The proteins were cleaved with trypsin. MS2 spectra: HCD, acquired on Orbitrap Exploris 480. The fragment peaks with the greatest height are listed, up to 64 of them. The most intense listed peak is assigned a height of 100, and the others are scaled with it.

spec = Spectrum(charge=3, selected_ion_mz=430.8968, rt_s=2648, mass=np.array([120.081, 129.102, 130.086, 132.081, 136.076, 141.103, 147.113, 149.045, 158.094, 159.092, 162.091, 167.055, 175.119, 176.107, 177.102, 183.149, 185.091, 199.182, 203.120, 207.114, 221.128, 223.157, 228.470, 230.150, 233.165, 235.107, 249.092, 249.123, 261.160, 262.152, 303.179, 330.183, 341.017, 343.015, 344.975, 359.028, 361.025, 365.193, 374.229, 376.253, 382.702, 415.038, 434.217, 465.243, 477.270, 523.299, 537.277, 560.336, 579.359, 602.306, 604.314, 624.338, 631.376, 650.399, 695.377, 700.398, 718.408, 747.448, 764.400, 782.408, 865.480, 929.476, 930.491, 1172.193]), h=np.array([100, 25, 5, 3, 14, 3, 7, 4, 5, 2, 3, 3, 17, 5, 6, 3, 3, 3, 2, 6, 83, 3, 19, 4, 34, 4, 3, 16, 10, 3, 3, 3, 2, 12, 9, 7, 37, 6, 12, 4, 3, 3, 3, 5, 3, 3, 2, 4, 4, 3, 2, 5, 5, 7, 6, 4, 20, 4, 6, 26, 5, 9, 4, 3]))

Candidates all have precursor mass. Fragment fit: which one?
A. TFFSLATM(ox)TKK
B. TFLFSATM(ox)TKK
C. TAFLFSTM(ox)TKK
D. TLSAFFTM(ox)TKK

TFLFSATM(ox)TKK, labeled B. Matches among the b and y ions: 7 for A, 9 for B, 5 for C and 5 for D.

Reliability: near certain
Annotation: F immonium 120.081; a2 221.128; FL-CO internal 233.165; y7 782.408; y1-H2O 129.102; y7-CH4SO 718.408; b2 249.123; FL internal 261.160; y8 929.476; y1 147.113; y6 695.377; FS-CO internal 207.114; y7-H2O 764.400; y1-NH3 130.086; y5 624.338; y8-CH4SO 865.480; y6-CH4SO 631.376; y8²⁺ 465.243; FS internal 235.107; y4-CH4SO²⁺ 230.150; y3 376.253; TM(ox) internal 249.092; y4²⁺ 262.152; y7-H2O²⁺ 382.702